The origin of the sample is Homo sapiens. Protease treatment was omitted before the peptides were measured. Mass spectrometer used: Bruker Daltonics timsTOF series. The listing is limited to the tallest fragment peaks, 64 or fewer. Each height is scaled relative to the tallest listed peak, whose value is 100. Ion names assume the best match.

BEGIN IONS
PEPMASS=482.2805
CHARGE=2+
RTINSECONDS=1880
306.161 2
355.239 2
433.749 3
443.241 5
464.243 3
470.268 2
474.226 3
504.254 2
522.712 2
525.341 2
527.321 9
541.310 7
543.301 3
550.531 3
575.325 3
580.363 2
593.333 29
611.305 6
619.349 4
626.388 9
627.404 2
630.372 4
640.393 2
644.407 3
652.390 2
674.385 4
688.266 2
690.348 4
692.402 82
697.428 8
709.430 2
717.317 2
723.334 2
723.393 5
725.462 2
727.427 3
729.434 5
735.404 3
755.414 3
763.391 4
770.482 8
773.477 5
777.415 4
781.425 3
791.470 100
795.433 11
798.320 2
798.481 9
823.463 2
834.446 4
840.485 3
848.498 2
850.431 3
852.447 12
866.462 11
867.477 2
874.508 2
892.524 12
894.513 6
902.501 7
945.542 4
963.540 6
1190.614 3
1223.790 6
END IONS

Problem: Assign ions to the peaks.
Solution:
m/z 593.333: y5
m/z 692.402: y6
m/z 791.470: y7
m/z 892.524: y8
m/z 527.321: b5
m/z 640.393: b6
m/z 697.428: b7
m/z 798.481: b8
m/z 575.325: y5-H2O
m/z 674.385: y6-H2O
m/z 773.477: y7-H2O
m/z 874.508: y8-H2O
m/z 770.482: a8
m/z 963.540: precursor
m/z 355.239: int. VVR

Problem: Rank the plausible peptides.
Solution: ATVVRIGTF
Probability: 0.99

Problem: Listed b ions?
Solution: b5, b6, b7 and b8.

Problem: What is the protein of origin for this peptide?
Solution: CUB domain-containing protein 1 (CDCP1, Q9H5V8), residues 169 to 177.

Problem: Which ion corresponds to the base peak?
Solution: m/z 791.470 is identified as y7, representing the last 7 residues (VVRIGTF), charge 1+.